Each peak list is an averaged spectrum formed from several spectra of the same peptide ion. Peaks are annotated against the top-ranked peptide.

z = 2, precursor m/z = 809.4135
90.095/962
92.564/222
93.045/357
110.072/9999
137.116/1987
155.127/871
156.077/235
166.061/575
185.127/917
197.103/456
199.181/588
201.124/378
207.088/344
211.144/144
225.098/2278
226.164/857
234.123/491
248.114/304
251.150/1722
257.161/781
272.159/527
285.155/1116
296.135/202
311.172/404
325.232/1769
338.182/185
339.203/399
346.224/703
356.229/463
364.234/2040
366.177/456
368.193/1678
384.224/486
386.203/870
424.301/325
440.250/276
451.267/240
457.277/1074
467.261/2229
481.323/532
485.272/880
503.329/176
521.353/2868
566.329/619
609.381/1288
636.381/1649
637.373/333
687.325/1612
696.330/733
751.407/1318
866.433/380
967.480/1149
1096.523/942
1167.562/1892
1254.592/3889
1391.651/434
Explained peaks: 185.127 (y1 +R[Label:13C(6)15N(4)]), 272.159 (y2 +S), 521.353 (y4 +LK[Label:13C(6)15N(2)]), 636.381 (y5 +D), 751.407 (y6 +D), 866.433 (y7 +D), 967.480 (y8 +T), 1096.523 (y9 +E), 1167.562 (y10 +A), 1254.592 (y11 +S), 1391.651 (y12 +H), 696.330 (y12(2+)), 364.234 (b3 +ILH), 451.267 (b4 +S), 687.325 (y12-H2O(2+)), 346.224 (b3-H2O), 199.181 (a2), 197.103 (int(HS-CO)), 207.088 (int(HS-H2O)), 225.098 (int(HS)), 251.150 (int(LH)), 296.135 (int(HSA)), 338.182 (int(LHS)), 110.072 (imm. H), 637.373 (y5 isotope)
Best candidate: ILHSAETDDDLK[Label:13C(6)15N(2)]SR[Label:13C(6)15N(4)] (almost certain, 99%)
Modified residues: a heavy SILAC label on K12 and a heavy SILAC label on R14
Formula: C54[13C]12H110N14[15N]6O26
Calculated monoisotopic mass: 1616.8125 Da
Explained intensity: 62%
Bond coverage: 11 of 13
Protein's organism: Escherichia coli

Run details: The sample originates from Escherichia coli. How were the ions fragmented? By HCD.